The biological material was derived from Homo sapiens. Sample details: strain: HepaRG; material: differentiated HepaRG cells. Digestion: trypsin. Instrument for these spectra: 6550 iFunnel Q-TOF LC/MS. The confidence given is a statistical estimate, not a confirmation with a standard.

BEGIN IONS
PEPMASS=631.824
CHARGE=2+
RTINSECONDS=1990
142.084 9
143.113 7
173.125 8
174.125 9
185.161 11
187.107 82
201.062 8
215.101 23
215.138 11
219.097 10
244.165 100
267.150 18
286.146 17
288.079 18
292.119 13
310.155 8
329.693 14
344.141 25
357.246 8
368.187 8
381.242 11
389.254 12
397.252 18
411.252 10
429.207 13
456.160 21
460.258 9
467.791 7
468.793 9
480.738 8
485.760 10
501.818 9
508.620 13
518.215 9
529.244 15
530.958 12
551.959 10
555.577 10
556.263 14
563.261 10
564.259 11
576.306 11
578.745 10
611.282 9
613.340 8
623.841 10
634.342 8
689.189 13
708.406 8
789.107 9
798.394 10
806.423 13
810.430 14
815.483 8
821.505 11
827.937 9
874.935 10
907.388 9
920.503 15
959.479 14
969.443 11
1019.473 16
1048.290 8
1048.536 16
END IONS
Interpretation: DVEINGMFIPK
Confidence in the match: very strong, 99%
Monoisotopic mass: 1261.6377 Da
Bonds covered: 5 of 10
Measured neutral mass: 1261.633 Da
Annotation:
244.165: y2
357.246: y3
806.423: y7
460.258: y8²⁺
1048.536: y9
215.101: b2
344.141: b3
1019.473: b9
187.107: a2